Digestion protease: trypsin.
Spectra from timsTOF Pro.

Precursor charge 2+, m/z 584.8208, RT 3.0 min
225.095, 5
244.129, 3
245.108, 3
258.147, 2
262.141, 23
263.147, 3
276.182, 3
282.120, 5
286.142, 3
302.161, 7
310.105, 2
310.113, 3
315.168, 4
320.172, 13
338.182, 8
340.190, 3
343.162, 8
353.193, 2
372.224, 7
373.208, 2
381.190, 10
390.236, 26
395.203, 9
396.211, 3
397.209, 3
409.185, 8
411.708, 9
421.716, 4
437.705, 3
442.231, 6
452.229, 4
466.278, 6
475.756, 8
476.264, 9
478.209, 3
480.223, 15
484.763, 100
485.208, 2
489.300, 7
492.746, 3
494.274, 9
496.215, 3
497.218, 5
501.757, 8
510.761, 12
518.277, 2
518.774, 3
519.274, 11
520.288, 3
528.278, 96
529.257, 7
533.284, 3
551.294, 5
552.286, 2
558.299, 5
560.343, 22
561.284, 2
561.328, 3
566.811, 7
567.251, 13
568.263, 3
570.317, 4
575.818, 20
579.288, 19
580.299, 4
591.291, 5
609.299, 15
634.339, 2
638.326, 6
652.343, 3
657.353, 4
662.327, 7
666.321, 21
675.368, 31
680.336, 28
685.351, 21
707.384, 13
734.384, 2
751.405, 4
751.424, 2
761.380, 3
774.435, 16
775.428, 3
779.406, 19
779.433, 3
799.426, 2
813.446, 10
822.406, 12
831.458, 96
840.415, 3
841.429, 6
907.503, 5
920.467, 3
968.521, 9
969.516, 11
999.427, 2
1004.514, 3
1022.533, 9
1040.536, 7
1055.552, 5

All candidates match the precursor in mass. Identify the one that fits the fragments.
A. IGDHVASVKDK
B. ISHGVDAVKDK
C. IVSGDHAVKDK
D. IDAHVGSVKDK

Answer: B

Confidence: 99%
Fragment ions: 244.129 -> y2-H2O+; 262.141 -> y2+; 282.120 -> int(SHG); 286.142 -> int(VDA); 320.172 -> b3-H2O+; 338.182 -> b3+; 343.162 -> int(GVDA); 372.224 -> y3-H2O+; 373.208 -> y3-NH3+; 381.190 -> int(SHGV); 390.236 -> y3+; 395.203 -> b4+; 409.185 -> int(HGVD); 466.278 -> a5+; 475.756 -> y9-H2O++; 476.264 -> b5-H2O+; 484.763 -> y9++; 489.300 -> y4+; 494.274 -> b5+; 519.274 -> y10-H2O++; 528.278 -> y10++; 560.343 -> y5+; 575.818 -> precursor-H2O++; 591.291 -> b6-H2O+; 609.299 -> b6+; 652.343 -> a7+; 657.353 -> y6-H2O+; 662.327 -> b7-H2O+; 675.368 -> y6+; 680.336 -> b7+; 774.435 -> y7+; 779.406 -> b8+; 813.446 -> y8-H2O+; 831.458 -> y8+; 907.503 -> b9+; 968.521 -> y9+; 1004.514 -> b10-H2O+; 1022.533 -> b10+; 1055.552 -> y10+